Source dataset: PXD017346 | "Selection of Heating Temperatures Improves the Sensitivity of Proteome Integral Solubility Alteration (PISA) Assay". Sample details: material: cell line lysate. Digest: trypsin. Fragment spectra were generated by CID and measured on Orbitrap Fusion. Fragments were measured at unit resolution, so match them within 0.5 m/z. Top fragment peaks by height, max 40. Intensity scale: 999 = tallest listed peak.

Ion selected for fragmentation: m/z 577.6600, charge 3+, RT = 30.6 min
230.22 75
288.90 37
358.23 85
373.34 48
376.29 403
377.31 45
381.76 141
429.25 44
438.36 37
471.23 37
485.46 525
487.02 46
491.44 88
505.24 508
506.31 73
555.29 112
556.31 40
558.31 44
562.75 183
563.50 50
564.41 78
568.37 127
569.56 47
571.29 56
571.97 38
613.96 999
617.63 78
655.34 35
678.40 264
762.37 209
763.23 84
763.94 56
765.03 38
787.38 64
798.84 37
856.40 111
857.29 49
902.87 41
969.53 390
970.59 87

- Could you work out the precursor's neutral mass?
  1729.958 Da. Working: subtract the proton mass 1.00728 from the m/z, then multiply by 3.

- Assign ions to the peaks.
  376.29 is y1 +K(tmt), 505.24 is y2 +E, 762.37 is y4 +WA, 381.76 is y4^2, 358.23 is b1 +(tmt)-Q, 568.37 is b3 +PL, 856.40 is b5 +C(cam)Q, 969.53 is b6 +L, 485.46 is b6^2, 613.96 is b8^2 +WA, 558.31 is y3-H2O, 678.40 is b9^2 or y9-H2O^2, 377.31 is y1+i, 506.31 is y2+i, 569.56 is b3+i, 763.23 is y4+i, 857.29 is b5+i, 970.59 is b6+i

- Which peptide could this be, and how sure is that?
  (tmt)-QPLC(cam)QLWAEK(tmt)
ID confidence: confident

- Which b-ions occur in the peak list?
  b1, b3, b5, b6 and b8.

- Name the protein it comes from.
  Solute carrier organic anion transporter family member 4A1 (SLCO4A1, Q96BD0), residues 57 to 66.